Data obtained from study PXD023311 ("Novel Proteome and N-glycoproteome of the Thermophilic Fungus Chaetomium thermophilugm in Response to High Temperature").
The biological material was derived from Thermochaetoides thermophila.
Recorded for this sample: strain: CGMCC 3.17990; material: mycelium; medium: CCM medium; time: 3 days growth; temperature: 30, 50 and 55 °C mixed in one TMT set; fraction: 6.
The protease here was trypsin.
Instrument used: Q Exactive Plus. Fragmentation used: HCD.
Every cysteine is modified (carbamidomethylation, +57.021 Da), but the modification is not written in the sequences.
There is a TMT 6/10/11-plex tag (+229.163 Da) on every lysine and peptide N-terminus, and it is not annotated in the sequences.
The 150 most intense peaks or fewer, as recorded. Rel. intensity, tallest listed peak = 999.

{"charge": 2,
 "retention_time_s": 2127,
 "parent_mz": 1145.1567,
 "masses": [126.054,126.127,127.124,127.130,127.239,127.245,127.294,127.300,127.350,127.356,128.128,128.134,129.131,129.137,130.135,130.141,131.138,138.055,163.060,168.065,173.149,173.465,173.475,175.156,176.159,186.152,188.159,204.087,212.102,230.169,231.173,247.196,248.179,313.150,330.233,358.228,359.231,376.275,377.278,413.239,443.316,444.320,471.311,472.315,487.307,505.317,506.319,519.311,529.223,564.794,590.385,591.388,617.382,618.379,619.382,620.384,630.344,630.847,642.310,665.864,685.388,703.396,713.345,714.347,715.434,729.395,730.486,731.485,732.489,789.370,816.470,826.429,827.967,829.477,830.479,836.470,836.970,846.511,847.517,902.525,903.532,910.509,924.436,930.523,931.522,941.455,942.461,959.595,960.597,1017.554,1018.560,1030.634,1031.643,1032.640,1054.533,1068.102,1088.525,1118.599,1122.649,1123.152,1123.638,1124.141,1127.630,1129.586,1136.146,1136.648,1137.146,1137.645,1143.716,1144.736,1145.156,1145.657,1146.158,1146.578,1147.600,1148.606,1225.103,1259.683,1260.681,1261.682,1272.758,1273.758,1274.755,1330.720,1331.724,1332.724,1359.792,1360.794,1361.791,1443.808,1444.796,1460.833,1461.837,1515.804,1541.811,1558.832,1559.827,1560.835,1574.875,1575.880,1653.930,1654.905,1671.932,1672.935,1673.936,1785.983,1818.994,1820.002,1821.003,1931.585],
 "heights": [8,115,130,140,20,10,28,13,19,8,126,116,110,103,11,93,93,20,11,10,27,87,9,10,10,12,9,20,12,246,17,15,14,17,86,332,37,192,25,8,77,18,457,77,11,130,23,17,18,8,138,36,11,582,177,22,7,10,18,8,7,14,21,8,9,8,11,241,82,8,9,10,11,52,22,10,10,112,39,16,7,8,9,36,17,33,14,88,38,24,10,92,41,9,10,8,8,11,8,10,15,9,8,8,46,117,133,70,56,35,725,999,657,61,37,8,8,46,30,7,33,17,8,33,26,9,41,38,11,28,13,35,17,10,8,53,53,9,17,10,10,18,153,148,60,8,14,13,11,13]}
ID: QLFPNTSELALDLLEK
Posterior probability: 99%
Other contenders: none
Mods: only the fixed ones | Chemical formula: C99[13C]8H175N21[15N]2O31 | Backbone bonds with an ion: 13 of 15 | Species: Chaetomium thermophilum | Residues whose order the peaks leave open: E8-L9
Peaks accounted for:
prec^2+ M+1	1145.657
prec^2+	1145.156
prec^2+ M+2	1146.158
b3	618.379
b2	471.311
b1	358.228
cleaved tag	230.169
y4	731.485
y1	376.275
b3 M+1	619.382
reporter	127.130
a3	590.385
prec-NH3^2+ M+1	1137.146
y2	505.317
reporter	127.124
reporter	128.128
prec-NH3^2+	1136.648
reporter	128.134
reporter	126.127
y5	846.511
reporter	129.131
reporter	129.137
reporter	131.138
reporter	130.141
y7	1030.634
y6	959.595
a1	330.233
y4 M+1	732.489
a2	443.316
b2 M+1	472.315
prec-NH3^2+ M+2	1137.645
b12	1558.832
b12 M+1	1559.827
b5	829.477
b9	1259.683
prec-H2O^2+	1136.146
y7 M+1	1031.643
y10	1359.792
y5 M+1	847.517
y6 M+1	960.597
y10 M+1	1360.794
b1 M+1	359.231
b6	930.523
a3 M+1	591.388
y11	1460.833
y9	1272.758
b10	1330.720
b9 M+1	1260.681
b11	1443.808
b10 M+1	1331.724
y1 M+1	377.278
b7	1017.554
y2 M+1	506.319
b5 M+1	830.479
b3 M+2	620.384
int. PNTSEL	642.310
int. PNTSE	529.223
a2 M+1	444.320
y9 M+1	1273.758
y12	1574.875
b6 M+1	931.522
cleaved tag M+1	231.173
int. PNT	313.150
y11 M+1	1461.837
a6	902.525
y14	1818.994
y14 M+1	1820.002
int. PN	212.102
y10 M+2	1361.791
reporter	130.135
y2-H2O	487.307
y14 M+2	1821.003
b7 M+1	1018.560
y12 M+1	1575.880
y13^2+ M+1	836.970
y13^2+	836.470
b12 M+2	1560.835
b10 M+2	1332.724
y7 M+2	1032.640
b4	715.434
b12-NH3	1541.811
y9 M+2	1274.755
int. LALD	413.239
a6 M+1	903.532
b9 M+2	1261.682